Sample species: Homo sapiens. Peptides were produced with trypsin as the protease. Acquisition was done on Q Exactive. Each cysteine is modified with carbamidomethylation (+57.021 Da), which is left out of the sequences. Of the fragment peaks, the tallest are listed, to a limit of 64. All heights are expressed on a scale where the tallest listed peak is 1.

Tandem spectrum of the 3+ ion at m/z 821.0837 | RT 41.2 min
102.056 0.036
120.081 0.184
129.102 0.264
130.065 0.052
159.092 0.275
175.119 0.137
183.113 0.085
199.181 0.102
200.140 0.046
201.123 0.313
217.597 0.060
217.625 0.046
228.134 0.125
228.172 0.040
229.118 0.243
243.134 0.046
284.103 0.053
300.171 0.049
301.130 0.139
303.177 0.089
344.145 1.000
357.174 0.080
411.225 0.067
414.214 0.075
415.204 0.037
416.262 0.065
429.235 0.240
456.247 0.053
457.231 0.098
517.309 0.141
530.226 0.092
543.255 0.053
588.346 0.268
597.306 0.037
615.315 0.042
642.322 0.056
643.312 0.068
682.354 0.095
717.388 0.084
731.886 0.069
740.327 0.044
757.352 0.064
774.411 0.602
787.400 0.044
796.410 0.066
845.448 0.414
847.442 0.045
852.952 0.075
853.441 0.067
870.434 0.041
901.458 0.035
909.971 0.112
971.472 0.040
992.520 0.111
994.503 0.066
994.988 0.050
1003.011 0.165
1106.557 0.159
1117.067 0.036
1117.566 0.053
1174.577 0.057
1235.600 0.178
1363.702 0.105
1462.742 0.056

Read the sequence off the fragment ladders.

Given a precursor m/z of 821.0837 and a charge of 3+, the neutral mass equals 2460.229 Da.

y ions in order from the C-terminus, measured from water plus a proton (19.018):
y1 175.119: +156.101 = R
y2 303.177: +128.058 = Q
y3 416.262: +113.085 = L/I
y4 517.309: +101.047 = T
y5 588.346: +71.037 = A
y6 717.388: +129.042 = E
y7 774.411: +57.023 = G
y8 845.448: +71.037 = A
y9 992.520: +147.072 = F
y10 1106.557: +114.037 = N
y11 1235.600: +129.043 = E
y12 1363.702: +128.102 = K
Between the last y ion and the whole peptide (MH+): 1097.53 = a gap (residues unknown)

We read the b series from the N-terminus, starting from a proton (1.007):
b2 229.118: +228.111 = a gap, perhaps D + L/I, or E + V, or M + P
b3 344.145: +115.027 = D
b4 457.231: +113.086 = L/I
b5 643.312: +186.081 = W
b6 757.352: +114.040 = N
b7 870.434: +113.082 = L/I

Given the precursor mass, the b ion at 870.434 and the y ion at 1363.702 break bonds that are 228.11 apart: a gap, perhaps D + L/I, or E + V, or M + P

Putting the steps together: (228.111 Da)DLWNL(228.11 Da)KENFAGEATLQR. This is not a full sequence. Leu and Ile weigh the same, so both are written L.

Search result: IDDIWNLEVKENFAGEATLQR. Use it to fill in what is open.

228.111 = ID (calculated 228.111)
228.11 = EV (calculated 228.111)
Total: 2460.229 Da calculated, 2460.229 Da from the precursor.

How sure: very high
Assignments: 102.056 (immonium E) | 120.081 (immonium F) | 159.092 (immonium W) | 175.119 (y(1)+) | 200.140 (internal NL-CO) | 201.123 (a(2)+) | 228.134 (internal NL) | 228.172 (internal VK) | 229.118 (b(2)+) | 243.134 (internal LE) | 300.171 (internal IW) | 301.130 (internal WN) | 303.177 (y(2)+) | 344.145 (b(3)+) | 357.174 (internal NLE) | 414.214 (internal IWN) | 416.262 (y(3)+) | 429.235 (a(4)+) | 456.247 (internal NLEV) | 457.231 (b(4)+) | 517.309 (y(4)+) | 530.226 (internal DDIW) | 543.255 (internal WNLE) | 588.346 (y(5)+) | 615.315 (a(5)+) | 643.312 (b(5)+) | 682.354 (y(12)++) | 717.388 (y(6)+) | 731.886 (y(13)++) | 740.327 (b(6)-NH3+) | 757.352 (b(6)+) | 774.411 (y(7)+) | 787.400 (y(14)-H2O++) | 796.410 (y(14)++) | 845.448 (y(8)+) | 852.952 (y(15)++) | 870.434 (b(7)+) | 901.458 (y(16)-NH3++) | 909.971 (y(16)++) | 992.520 (y(9)+) | 994.503 (y(17)-NH3++) | 1003.011 (y(17)++) | 1106.557 (y(10)+) | 1117.067 (y(19)++) | 1117.566 (y(19)++ M+1) | 1174.577 (y(20)++) | 1235.600 (y(11)+) | 1363.702 (y(12)+)